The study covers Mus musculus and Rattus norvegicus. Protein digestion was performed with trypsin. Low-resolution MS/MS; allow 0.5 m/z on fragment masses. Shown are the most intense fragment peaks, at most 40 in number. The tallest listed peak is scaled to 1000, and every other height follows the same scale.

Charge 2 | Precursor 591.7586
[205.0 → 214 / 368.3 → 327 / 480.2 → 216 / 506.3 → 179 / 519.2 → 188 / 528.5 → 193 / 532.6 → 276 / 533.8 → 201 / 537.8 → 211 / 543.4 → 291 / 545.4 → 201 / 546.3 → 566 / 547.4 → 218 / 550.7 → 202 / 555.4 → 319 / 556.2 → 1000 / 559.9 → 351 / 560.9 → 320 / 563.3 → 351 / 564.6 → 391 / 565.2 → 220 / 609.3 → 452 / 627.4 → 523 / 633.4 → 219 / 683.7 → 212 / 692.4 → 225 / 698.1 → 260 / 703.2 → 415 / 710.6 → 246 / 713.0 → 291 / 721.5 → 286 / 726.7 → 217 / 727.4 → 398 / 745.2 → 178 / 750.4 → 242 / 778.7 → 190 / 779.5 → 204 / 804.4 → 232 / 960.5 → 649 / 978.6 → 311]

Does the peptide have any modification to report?
No reportable modification.

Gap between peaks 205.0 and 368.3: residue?
The interval measures 163.3 and matches tyrosine (Y), residue mass 163.1.

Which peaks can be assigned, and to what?
y4 = 556.2; b9-H2O = 960.5; b6 = 627.4; b6-H2O = 609.3; y5 = 703.2; y2 = 368.3; b9 = 978.6; y6 = 804.4; b5 = 480.2; y1 = 205.0

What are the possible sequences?
ASGYTFTSYW (almost certain, 99%)